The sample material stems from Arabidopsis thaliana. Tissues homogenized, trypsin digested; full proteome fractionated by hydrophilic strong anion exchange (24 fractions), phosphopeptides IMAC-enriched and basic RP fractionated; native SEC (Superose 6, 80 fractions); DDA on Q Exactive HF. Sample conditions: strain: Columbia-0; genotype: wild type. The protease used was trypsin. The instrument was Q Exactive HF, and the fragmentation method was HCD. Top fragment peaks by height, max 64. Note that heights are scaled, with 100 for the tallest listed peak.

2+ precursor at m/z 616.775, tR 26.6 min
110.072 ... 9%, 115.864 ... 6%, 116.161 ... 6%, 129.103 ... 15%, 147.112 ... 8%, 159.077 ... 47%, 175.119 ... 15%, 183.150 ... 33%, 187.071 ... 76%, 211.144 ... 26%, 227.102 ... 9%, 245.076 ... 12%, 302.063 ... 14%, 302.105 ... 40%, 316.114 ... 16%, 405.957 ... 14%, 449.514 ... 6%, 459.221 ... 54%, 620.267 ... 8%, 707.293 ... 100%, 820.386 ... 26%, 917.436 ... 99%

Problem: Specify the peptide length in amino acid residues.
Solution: Length: 11 residues.

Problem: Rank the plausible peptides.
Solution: DAEPISSENDR 0.99

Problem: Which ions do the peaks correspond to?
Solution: 707.293 is y6+, 917.436 is y8+, 187.071 is b2+, 459.221 is y8++, 159.077 is a2+, 183.150 is int. PI-CO, 211.144 is int. PI, 820.386 is y7+, 316.114 is b3+, 175.119 is y1+, 227.102 is int. EP, 620.267 is y5+